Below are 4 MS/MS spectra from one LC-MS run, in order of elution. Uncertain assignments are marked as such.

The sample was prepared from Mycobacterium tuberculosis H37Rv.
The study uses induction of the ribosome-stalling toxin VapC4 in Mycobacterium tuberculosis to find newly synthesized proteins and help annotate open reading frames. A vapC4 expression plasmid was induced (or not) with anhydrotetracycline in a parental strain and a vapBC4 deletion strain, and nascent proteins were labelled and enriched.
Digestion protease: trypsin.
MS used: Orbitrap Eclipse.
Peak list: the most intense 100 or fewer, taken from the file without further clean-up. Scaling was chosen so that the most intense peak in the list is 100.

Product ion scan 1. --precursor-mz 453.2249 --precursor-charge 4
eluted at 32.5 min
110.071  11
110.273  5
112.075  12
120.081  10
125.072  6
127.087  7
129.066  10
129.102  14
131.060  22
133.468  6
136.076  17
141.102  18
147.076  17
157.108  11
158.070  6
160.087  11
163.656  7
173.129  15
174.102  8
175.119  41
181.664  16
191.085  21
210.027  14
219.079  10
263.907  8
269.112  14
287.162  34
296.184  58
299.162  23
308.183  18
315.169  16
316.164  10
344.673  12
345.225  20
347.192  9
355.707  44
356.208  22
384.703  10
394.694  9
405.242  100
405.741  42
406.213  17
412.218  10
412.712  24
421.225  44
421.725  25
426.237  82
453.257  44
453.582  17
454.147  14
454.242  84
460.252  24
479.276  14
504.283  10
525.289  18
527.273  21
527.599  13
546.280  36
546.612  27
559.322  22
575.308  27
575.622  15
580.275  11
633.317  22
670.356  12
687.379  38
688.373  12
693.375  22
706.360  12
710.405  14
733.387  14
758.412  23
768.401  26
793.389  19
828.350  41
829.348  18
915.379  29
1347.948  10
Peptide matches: unidentified

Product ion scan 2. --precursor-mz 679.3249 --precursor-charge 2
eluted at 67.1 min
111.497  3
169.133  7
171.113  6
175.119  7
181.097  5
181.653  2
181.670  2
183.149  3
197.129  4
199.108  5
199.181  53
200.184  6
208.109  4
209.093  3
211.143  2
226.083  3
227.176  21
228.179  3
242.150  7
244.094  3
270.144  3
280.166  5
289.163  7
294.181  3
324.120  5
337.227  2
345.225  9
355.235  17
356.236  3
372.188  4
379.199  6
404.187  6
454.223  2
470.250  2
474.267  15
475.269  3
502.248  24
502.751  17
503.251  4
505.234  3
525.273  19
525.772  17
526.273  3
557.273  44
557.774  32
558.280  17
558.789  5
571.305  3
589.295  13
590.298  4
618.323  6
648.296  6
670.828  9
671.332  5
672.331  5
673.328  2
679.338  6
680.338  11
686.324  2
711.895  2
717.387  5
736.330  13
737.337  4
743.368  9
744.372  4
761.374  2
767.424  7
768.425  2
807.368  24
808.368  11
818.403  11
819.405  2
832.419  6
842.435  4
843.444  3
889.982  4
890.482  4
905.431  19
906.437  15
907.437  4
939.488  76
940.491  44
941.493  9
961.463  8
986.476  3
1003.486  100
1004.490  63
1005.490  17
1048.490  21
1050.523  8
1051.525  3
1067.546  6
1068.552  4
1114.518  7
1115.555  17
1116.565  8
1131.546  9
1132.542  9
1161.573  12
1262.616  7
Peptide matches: no confident match
Some peaks fit a peptide that may have been co-isolated: LIQPVAM[Oxidation]DEGLR (2+), giving 175.12 y1 | 227.18 b2 | 345.23 y3 | 355.24 b3 | 474.27 y4 | 589.30 y5 | 736.33 y6 | 807.37 y7 | 906.44 y8 | 1003.49 y9 | 1131.55 y10

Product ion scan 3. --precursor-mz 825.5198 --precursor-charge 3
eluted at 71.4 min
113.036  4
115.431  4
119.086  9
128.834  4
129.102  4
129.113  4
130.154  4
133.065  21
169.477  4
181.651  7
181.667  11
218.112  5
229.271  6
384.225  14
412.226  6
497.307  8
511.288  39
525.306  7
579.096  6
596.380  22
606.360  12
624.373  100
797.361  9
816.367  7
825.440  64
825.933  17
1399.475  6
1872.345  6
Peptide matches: unassigned

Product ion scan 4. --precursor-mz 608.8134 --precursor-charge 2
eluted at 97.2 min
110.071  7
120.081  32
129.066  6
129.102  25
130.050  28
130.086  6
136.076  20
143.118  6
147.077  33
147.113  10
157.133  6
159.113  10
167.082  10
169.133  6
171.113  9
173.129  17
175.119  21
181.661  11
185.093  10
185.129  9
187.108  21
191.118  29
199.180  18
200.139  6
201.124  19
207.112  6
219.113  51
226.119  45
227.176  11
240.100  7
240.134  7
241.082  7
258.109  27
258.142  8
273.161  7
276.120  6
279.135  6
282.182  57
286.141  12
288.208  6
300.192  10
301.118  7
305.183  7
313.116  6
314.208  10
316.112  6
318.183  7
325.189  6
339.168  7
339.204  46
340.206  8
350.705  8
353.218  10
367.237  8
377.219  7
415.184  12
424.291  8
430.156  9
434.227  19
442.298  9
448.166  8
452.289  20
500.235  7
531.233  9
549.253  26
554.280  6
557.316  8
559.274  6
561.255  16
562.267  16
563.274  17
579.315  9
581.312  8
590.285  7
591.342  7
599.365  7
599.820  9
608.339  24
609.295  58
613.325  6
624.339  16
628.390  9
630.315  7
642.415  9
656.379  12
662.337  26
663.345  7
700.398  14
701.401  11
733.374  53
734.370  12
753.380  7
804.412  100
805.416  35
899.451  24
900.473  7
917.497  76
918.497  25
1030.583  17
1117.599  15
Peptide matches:
1. FAVPQILGDEQ (85%)
Labelled peaks: 219.11 b2 | 147.08 y1 | 120.08 imm F | 191.12 a2 | 130.05 y1-NH3 | 258.11 y2-H2O | 899.45 y8 | 561.26 y5 | 656.38 b6 | 430.16 y4-H2O | 448.17 y4 | 318.18 b3 | 276.12 y2 | 129.07 y1-H2O
Probable second peptide in the scan: VSILAAIDEASK (2+), giving 147.11 y1 | 187.11 b2 | 300.19 b3 | 305.18 y3 | 434.23 y4 | 549.25 y5 | 662.34 y6 | 733.37 y7 | 804.41 y8 | 917.50 y9 | 1030.58 y10